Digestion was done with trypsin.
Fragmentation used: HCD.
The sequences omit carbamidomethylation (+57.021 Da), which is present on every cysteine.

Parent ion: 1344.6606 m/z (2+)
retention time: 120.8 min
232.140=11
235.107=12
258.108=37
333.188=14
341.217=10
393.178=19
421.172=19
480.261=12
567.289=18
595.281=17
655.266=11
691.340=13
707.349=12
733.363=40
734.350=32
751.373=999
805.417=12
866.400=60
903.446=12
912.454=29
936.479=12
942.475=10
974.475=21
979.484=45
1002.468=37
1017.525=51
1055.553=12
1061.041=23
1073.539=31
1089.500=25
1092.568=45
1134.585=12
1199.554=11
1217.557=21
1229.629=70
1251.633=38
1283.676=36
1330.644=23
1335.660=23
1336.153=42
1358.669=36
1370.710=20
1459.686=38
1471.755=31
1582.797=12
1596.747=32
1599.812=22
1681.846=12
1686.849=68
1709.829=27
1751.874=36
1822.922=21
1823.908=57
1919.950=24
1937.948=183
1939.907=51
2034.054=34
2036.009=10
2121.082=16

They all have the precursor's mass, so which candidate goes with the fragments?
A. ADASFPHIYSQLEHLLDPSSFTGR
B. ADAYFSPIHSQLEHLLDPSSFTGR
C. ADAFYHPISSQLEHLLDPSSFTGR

Selected: B, ADAYFSPIHSQLEHLLDPSSFTGR. The matched b and y ions number 24 for A, 33 for B and 26 for C.

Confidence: secure
Identified fragments: 232.14 y2, 235.11 int(AY), 258.11 b3, 333.19 y3, 393.18 a4, 421.17 b4, 480.26 y4, 567.29 y5, 655.27 b6, 733.36 y7-H2O, 734.35 y7-NH3, 751.37 y7, 866.40 y8, 903.45 b16-NH3(2+), 912.45 y16(2+), 974.48 a9, 979.48 y9, 1002.47 b9, 1017.53 y18(2+), 1061.04 y19(2+), 1089.50 b10, 1092.57 y10, 1134.59 y20(2+), 1199.55 b11-H2O, 1217.56 b11, 1229.63 y11, 1251.63 y22(2+), 1330.64 b12, 1335.66 precursor-H2O(2+), 1336.15 precursor-NH3(2+), 1358.67 y12, 1459.69 b13, 1471.76 y13, 1582.80 y14-NH3, 1596.75 b14, 1599.81 y14, 1686.85 y15, 1709.83 b15, 1822.92 b16, 1823.91 y16, 1937.95 b17, 2034.05 y18, 2121.08 y19